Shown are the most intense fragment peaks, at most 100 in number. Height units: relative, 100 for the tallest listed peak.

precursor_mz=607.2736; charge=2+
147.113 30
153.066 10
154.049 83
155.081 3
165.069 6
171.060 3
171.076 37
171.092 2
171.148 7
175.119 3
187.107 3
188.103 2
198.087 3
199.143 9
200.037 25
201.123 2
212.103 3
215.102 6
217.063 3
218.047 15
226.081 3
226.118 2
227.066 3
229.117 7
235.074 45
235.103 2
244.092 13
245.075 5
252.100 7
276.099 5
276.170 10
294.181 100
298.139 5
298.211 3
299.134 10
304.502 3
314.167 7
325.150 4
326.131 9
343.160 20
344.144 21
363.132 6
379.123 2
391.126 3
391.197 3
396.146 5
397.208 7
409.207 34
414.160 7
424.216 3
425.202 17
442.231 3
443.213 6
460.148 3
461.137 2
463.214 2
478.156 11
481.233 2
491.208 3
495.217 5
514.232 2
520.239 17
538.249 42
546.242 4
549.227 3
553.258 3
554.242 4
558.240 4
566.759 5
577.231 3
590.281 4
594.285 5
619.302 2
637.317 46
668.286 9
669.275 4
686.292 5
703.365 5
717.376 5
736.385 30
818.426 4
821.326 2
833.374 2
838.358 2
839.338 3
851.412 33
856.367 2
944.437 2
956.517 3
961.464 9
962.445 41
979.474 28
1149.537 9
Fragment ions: 147.113 y1 +K | 294.181 y2 +F | 409.207 y3 +D | 538.249 y4 +E | 637.317 y5 +V | 736.385 y6 +V | 851.412 y7 +D | 979.474 y8 +Q | 235.074 b2 +SM(ox) | 363.132 b3 +Q | 478.156 b4 +D | 577.231 b5 +V | 276.170 y2-H2O | 391.197 y3-H2O | 520.239 y4-H2O | 619.302 y5-H2O | 961.464 y8-H2O | 962.445 y8-NH3 | 481.233 y8-H2O 2+ | 171.076 b2-CH4SO | 217.063 b2-H2O | 299.134 b3-CH4SO | 414.160 b4-CH4SO | 460.148 b4-H2O | 461.137 b4-NH3 | 856.367 b8-CH4SO | 171.148 internal-VV-CO | 187.107 internal-DV-CO | 199.143 internal-VV | 201.123 internal-VE-CO | 215.102 internal-DV | 227.066 internal-ED-H2O | 229.117 internal-VE | 244.092 internal-QD | 245.075 internal-ED | 276.099 internal-M(ox)Q | 326.131 internal-VED-H2O | 343.160 internal-QDV | 344.144 internal-VED | 391.126 internal-M(ox)QD | 442.231 internal-QDVV | 443.213 internal-DVVE
Sequences that fit:
1. SM(ox)QDVVEDFK, very high, 99%
Calculated monoisotopic mass: 1212.5333 Da | Error: -0.5 ppm | Matched intensity: 67% | Backbone bonds with an ion: 8 of 9 | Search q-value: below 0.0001 | From protein: Keratin, type II cytoskeletal 7 (KRT7, P08729) | Species: Homo sapiens | Order not fixed by the main ion series: S1-M2

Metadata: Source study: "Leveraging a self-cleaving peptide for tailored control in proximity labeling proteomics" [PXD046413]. Derived from Homo sapiens. The sample: material: cells; extract: streptavidin pull-down of biotinylated proteins. Cleaved with trypsin. Acquisition instrument: Q Exactive HF. Where isotope peaks gave a fragment's charge, it was converted to its singly charged m/z.